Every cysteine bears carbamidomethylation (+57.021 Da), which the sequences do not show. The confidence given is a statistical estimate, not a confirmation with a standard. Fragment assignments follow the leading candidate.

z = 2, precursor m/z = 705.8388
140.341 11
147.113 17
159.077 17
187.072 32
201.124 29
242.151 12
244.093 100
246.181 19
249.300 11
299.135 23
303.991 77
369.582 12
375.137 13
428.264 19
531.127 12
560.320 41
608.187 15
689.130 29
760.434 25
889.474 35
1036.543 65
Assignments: 147.113: y1 | 246.181: y2 | 560.320: y4 | 760.434: y6 | 889.474: y7 | 1036.543: y8 | 187.072: b2 | 244.093: b3 | 375.137: b4 | 159.077: a2 | 201.124: TV internal
Possible identities:
  DAGMFETVWQVK [secure]
Chemical formula: C64H95N15O19S; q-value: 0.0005; From protein: Cannabinoid receptor-interacting protein 1a (cnrip1a, Q6DBX3); Position in protein: 111-122; Stretches of unproven order: D1-A2, T7-V8, W9-Q10

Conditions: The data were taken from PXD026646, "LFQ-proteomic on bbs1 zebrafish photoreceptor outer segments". The sample under study is from Danio rerio. The peptides result from digestion with trypsin. Instrument: Q Exactive HF (fragmentation by HCD).